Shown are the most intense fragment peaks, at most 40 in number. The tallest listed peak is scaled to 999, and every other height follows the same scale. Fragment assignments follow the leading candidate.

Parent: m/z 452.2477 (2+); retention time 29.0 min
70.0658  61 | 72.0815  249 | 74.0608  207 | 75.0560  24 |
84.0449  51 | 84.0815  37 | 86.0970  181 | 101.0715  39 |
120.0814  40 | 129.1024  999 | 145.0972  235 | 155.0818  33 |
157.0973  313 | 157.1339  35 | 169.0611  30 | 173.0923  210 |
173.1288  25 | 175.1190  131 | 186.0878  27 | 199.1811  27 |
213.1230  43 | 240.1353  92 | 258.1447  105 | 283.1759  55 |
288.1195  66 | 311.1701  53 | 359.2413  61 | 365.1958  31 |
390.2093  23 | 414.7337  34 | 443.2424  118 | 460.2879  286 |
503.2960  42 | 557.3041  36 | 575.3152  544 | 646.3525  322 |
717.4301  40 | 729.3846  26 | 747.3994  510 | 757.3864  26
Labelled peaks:
- y1, 175.1190
- y3, 359.2413
- y4, 460.2879
- y5, 575.3152
- y6, 646.3525
- y7, 747.3994
- b2, 157.0973
- b3, 258.1447
- b8, 729.3846
- y5-H2O, 557.3041
- y7-H2O++, 365.1958
- y8-H2O++, 414.7337
- b3-H2O, 240.1353
- b4-H2O, 311.1701
- a2, 129.1024
- prec-H2O++, 443.2424
- int(TA-CO), 145.0972
- int(TA-H2O), 155.0818
- int(TA), 173.0923
- int(TAD), 288.1195
- imm(V), 72.0815
- imm(T), 74.0608
- imm(L/I), 86.0970
Best hit: GVTADTALR, 0.99
Modifications: none
Calculated monoisotopic mass: 902.4821 Da
Intensity explained: 89%
Cleavages seen: 6 of 8
Neutral mass: 902.481 Da
Stretches of unproven order: G1-V2, A7-L8

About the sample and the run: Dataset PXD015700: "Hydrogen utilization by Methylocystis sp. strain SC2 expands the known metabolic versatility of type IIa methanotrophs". The sample comes from Methylocystis hydrogenophila. The peptides come from proteins digested with trypsin. MS used: Q Exactive.